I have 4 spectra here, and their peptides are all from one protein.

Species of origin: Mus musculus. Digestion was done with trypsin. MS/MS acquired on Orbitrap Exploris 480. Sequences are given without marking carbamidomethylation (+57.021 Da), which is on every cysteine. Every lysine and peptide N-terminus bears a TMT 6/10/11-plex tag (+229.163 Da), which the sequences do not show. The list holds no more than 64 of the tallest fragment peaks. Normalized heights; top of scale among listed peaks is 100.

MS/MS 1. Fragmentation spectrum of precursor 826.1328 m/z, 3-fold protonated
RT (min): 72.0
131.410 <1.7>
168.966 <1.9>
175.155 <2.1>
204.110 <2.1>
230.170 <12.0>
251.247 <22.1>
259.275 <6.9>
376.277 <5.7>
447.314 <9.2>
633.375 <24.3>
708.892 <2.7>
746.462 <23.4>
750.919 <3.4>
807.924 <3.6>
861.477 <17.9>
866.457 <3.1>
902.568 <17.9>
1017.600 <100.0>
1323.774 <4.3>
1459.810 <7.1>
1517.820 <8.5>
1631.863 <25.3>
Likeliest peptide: SLKDDPSQSTNVLGEAK (0.99)
Explained peaks:
y1: 376.277
y2: 447.314
y4: 633.375
y5: 746.462
y12: 1459.810
b4: 902.568
b5: 1017.600
b9++: 708.892
b10: 1517.820
b11: 1631.863
b11-NH3++: 807.924
whole tag: 230.170

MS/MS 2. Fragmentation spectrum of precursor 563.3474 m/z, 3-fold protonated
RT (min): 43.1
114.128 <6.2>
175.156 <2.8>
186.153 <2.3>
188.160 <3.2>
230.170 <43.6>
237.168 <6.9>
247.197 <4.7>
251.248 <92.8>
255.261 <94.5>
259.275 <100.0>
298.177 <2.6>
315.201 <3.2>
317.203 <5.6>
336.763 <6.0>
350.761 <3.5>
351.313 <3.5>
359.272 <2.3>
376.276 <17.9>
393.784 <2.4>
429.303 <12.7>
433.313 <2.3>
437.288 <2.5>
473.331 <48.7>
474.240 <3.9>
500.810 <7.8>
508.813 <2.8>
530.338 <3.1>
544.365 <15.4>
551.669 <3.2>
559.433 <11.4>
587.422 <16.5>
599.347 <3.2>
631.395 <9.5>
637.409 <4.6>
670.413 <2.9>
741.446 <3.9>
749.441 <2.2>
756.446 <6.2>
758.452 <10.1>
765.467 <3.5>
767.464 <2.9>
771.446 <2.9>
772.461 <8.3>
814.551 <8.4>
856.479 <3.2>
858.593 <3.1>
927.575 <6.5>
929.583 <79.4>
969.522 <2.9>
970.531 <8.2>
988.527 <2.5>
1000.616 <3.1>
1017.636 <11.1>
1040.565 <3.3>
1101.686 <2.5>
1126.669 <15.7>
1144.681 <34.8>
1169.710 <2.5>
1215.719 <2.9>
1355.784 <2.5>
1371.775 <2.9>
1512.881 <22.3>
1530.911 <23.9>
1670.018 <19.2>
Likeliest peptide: KLNDSQAPK (0.99)
Explained peaks:
y1: 376.276
y2: 473.331
y2++: 237.168
y3: 544.365
y7: 988.527
b1: 587.422
b2++: 350.761
b3: 814.551
b4: 929.583
b5++: 508.813
b6: 1144.681
b7: 1215.719
y5-H2O: 741.446
y6-H2O: 856.479
y7-H2O: 970.531
b6-H2O: 1126.669
b7-H2O++: 599.347
a1: 559.433
whole tag: 230.170

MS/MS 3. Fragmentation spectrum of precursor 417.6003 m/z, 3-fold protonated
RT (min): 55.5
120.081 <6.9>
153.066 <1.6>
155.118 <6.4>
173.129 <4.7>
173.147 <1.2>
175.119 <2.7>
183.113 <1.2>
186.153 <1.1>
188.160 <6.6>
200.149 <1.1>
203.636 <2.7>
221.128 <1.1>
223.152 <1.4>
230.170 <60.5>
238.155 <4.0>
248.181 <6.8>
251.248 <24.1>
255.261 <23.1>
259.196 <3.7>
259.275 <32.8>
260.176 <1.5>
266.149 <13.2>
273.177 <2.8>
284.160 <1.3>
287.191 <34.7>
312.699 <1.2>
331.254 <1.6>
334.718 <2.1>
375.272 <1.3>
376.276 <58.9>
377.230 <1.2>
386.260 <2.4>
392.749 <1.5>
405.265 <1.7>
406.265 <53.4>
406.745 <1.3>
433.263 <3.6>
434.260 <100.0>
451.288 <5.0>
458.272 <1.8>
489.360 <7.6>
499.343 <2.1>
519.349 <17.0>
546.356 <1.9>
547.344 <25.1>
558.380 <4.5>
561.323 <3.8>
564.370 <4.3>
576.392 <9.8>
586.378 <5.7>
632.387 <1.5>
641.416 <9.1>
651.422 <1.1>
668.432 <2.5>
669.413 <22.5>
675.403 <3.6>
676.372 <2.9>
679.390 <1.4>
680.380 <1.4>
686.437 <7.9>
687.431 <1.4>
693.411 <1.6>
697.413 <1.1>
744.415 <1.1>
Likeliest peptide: GFIQSLK (0.99)
Explained peaks:
y1: 376.276
y2: 489.360
y3: 576.392
b1: 287.191
b2: 434.260
b3: 547.344
b4: 675.403
y3-H2O: 558.380
y4-H2O: 686.437
a1: 259.196
a2: 406.265
a3: 519.349
Imm-F: 120.081
whole tag: 230.170

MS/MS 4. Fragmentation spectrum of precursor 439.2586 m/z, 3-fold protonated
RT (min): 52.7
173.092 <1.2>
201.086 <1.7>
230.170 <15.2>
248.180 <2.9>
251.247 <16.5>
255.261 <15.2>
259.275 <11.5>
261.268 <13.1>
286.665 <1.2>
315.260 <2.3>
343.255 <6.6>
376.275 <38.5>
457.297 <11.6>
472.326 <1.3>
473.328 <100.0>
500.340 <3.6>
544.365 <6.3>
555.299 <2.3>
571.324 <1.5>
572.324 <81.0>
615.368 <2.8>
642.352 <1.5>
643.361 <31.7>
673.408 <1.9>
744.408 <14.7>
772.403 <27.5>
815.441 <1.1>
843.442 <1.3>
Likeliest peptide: LNDAQ(+0.98)APK (0.99)
Explained peaks:
y1: 376.275
y2: 473.328
y3: 544.365
y4: 673.408
b1: 343.255
b2: 457.297
b3: 572.324
b4: 643.361
b5: 772.403
b6: 843.442
b3-NH3: 555.299
a1: 315.260
a4: 615.368
a5: 744.408
a6: 815.441
AQ(+0.98)-CO internal: 173.092
AQ(+0.98) internal: 201.086
whole tag: 230.170

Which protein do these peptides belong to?
Immunoglobulin G-binding protein A (spa, P38507, Staphylococcus aureus).

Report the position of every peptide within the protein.
GFIQSLK (63-69), KLNDSQAPK (84-92), SLKDDPSQSTNVLGEAK (128-144), LNDAQAPK (262-269).

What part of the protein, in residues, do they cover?
Of 508 residues, they cover 41 (8%).